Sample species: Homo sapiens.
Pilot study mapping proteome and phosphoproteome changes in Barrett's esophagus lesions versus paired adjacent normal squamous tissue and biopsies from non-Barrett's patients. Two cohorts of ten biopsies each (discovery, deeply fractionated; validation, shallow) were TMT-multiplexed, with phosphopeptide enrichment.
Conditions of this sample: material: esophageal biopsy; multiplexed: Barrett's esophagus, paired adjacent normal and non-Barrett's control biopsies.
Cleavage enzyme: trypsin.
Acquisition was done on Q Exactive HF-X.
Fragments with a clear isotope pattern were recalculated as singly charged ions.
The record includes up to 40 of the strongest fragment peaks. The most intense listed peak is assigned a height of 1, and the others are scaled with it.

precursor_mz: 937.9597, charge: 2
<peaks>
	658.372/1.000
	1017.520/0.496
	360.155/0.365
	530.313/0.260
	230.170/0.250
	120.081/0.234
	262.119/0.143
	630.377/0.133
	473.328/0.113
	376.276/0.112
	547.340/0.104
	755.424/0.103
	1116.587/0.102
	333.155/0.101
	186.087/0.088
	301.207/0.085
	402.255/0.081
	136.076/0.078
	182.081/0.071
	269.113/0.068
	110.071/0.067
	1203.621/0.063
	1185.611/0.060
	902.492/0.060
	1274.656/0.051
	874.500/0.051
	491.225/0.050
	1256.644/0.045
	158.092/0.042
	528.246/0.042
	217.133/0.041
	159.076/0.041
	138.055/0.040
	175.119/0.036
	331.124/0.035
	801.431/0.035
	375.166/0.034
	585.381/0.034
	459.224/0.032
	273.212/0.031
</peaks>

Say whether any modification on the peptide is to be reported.
Yes, the peptide is modified: a TMT 6/10/11-plex tag on the N-terminus.

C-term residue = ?
Tyrosine, i.e. Y.

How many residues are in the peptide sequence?
The peptide is 15 residues long.

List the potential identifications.
(tmt)-ATQQPFDVSAFNASY, very strong

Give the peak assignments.
m/z 658.372: b4
m/z 1017.520: b7
m/z 360.155: int. PFD
m/z 530.313: b3
m/z 230.170: intact tag
m/z 120.081: immonium F
m/z 262.119: int. FN
m/z 630.377: a4
m/z 755.424: b5
m/z 1116.587: b8
m/z 333.155: int. AFN
m/z 186.087: int. NA
m/z 301.207: b1
m/z 402.255: b2
m/z 136.076: immonium Y
m/z 182.081: y1
m/z 269.113: y2
m/z 1203.621: b9
m/z 1185.611: b9-H2O
m/z 902.492: b6
m/z 1274.656: b10
m/z 874.500: a6
m/z 1256.644: b10-H2O
m/z 158.092: int. NA-CO
m/z 159.076: int. SA
m/z 459.224: int. PFDV
m/z 273.212: a1

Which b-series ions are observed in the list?
b1, b2, b3, b4, b5, b6, b7, b8, b9 and b10.

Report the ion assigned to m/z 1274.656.
The ion observed at m/z 1274.656 is b10. It represents the first 10 residues (ATQQPFDVSA), charge 1+.